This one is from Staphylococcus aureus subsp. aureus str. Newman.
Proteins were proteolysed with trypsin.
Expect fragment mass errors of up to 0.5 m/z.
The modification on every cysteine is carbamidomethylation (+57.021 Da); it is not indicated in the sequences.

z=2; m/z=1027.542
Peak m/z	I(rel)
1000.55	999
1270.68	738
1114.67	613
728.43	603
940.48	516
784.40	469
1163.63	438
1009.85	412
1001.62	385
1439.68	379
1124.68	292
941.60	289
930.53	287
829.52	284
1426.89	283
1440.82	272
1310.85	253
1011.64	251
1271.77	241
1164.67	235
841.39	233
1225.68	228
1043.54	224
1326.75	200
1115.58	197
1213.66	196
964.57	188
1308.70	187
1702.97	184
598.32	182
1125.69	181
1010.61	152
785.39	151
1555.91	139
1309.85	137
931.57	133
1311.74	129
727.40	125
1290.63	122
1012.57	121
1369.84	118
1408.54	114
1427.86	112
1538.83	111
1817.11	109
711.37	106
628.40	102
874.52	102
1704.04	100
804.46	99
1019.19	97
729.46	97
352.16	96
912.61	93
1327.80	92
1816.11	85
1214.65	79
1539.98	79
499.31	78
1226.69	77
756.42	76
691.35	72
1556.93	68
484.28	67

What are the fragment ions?
484.28 y4, 728.43 y6 +PF, 829.52 y7 +T, 930.53 y8 +T, 1043.54 y9 +L, 1114.67 y10 +A, 1213.66 y11 +V, 1270.68 y12 +G, 1369.84 y13 +V, 1426.89 y14 +G, 1555.91 y15 +E, 1702.97 y16 +F, 1816.11 y17 +L, 352.16 b3 +THL, 499.31 b4 +F, 628.40 b5 +E, 784.40 b7 +GV, 841.39 b8 +G, 940.48 b9 +V, 1011.64 b10 +A, 1124.68 b11 +L, 1225.68 b12 +T, 1326.75 b13 +T, 711.37 y6-NH3, 1538.83 y15-NH3, 1308.70 b13-H2O, 756.42 a7, 729.46 y6 isotope, 785.39 b7 isotope, 931.57 y8 isotope, 941.60 b9 isotope, 1012.57 b10 isotope, 1115.58 y10 isotope, 1125.69 b11 isotope, 1214.65 y11 isotope, 1226.69 b12 isotope, 1271.77 y12 isotope, 1309.85 b13-H2O isotope, 1327.80 b13 isotope, 1427.86 y14 isotope, 1539.98 y15-NH3 isotope, 1556.93 y15 isotope, 1704.04 y16 isotope, 1817.11 y17 isotope

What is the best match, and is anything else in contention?
THLFEGVGVALTTPFTNNK[Label:13C(6)15N(2)]
Est. probability: 0.99

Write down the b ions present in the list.
b3, b4, b5, b7, b8, b9, b10, b11, b12 and b13.

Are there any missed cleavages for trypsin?
Missed cleavages: none.

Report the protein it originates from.
4-hydroxy-tetrahydrodipicolinate synthase (dapA, A6QGU6), residues 2 to 20.

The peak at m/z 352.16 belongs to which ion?
At m/z 352.16 the ion is b3, which denotes the first 3 residues (THL), charge 1+.